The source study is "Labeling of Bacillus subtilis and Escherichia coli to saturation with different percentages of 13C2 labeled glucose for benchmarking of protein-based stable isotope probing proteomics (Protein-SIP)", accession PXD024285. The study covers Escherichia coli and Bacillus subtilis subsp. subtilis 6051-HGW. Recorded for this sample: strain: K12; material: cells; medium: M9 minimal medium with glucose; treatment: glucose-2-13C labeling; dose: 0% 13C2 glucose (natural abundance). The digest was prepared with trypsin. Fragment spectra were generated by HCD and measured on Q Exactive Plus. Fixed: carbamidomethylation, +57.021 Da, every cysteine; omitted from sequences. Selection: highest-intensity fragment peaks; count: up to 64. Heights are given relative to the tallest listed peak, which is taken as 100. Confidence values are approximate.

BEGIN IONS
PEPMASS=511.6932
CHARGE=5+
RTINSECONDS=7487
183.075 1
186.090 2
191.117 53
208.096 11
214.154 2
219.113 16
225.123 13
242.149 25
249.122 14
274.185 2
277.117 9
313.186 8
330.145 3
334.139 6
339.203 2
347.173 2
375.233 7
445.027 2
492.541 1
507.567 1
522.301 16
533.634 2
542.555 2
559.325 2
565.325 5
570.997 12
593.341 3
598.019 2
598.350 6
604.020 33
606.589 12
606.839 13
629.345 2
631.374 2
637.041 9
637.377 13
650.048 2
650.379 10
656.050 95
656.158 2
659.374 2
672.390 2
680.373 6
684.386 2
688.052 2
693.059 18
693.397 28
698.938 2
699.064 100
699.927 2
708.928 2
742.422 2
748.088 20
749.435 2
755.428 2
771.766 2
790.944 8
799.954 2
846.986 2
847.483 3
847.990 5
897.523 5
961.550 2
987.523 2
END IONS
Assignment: LQAFEGVVIAIRNRGLHSAFTVR
Reliability: 99%
Modifications: none | Formula: C115H188N36O30 | Calculated mass: 2553.4292 Da | Error: +0.2 ppm | Backbone bonds with an ion: 14 of 22 | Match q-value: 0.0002 | Source protein: Large ribosomal subunit protein bL19 (rplS, P0A7K8) | Position in protein: 40-62 | Protein's organism: Escherichia coli | Order not fixed by the main ion series: L1-Q2, I9-R12, N13-R14, G15-H17, V22-R23
Matched peaks: 274.185: y2, 375.233: y3, 522.301: y4, 593.341: y5, 680.373: y6, 987.523: y9, 629.345: y11^2+, 570.997: y15^3+, 604.020: y16^3+, 637.041: y17^3+, 656.050: y18^3+, 699.064: y19^3+, 748.088: y20^3+, 771.766: y21^3+, 242.149: b2, 313.186: b3, 755.428: y13-17^2+, 790.944: y14-17^2+, 846.986: y15-18^2+, 847.483: y15-17^2+, 225.123: b2-17, 214.154: a2, 191.117: internal-AF-28, 219.113: internal-AF, 249.122: internal-FT, 277.117: internal-FE, 334.139: internal-FEG, 637.377: y17^3+ iso1, 847.990: y15-17^2+ iso1